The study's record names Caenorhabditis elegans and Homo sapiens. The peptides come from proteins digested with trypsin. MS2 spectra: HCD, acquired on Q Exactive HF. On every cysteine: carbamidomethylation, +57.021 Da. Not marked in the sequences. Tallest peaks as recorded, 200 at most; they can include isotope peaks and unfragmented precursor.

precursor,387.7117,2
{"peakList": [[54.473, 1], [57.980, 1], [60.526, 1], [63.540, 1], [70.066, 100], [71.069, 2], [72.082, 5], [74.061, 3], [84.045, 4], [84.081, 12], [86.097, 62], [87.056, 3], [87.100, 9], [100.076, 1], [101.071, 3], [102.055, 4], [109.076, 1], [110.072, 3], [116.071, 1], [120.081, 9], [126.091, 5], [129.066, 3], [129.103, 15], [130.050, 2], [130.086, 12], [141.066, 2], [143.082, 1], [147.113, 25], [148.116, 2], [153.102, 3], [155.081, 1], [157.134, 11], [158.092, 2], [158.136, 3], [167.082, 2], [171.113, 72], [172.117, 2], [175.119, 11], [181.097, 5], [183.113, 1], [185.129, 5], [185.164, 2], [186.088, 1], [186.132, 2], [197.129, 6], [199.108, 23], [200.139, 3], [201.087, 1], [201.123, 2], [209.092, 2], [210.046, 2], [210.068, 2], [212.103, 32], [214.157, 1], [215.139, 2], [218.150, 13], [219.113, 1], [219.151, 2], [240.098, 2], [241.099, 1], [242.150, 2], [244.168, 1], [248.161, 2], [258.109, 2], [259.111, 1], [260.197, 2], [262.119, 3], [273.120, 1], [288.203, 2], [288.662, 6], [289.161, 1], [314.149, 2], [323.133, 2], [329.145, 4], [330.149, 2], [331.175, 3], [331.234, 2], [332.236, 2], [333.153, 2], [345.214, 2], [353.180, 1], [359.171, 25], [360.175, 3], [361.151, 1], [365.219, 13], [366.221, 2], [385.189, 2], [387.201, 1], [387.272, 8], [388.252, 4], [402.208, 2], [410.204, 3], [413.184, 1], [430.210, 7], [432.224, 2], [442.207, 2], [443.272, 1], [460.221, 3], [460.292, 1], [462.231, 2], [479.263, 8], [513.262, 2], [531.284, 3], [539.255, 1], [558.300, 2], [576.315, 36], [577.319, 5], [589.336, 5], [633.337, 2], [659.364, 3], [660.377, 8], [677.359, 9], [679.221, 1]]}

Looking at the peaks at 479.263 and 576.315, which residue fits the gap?
The two peaks differ by 97.052; this matches proline (P), residue mass 97.053.

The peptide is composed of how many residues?
A total of 7 residues.

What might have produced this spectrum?
#1 PTPNFAK | near certain

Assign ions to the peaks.
70.066  imm P
71.069  imm P iso1
74.061  imm T
84.081  imm K-NH3
87.056  imm N
120.081  imm F
129.103  y1-H2O+
130.086  y1-NH3+
147.113  y1+
148.116  y1+ iso1
171.113  a2+
172.117  a2+ iso1
181.097  b2-H2O+
199.108  b2+
200.139  y2-H2O+
201.123  y2-NH3+
212.103  PN internal
218.150  y2+
219.113  FA internal
219.151  y2+ iso1
262.119  NF internal
288.662  y5++
289.161  y5++ iso1
333.153  NFA internal
359.171  PNF internal
360.175  PNF internal iso1
365.219  y3+
366.221  y3+ iso1
410.204  b4+
430.210  PNFA internal
460.221  TPNF internal
462.231  y4-NH3+
479.263  y4+
576.315  y5+
577.319  y5+ iso1
677.359  y6+

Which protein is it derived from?
Calnexin (cnx-1, P34652, Caenorhabditis elegans), residues 507 to 513.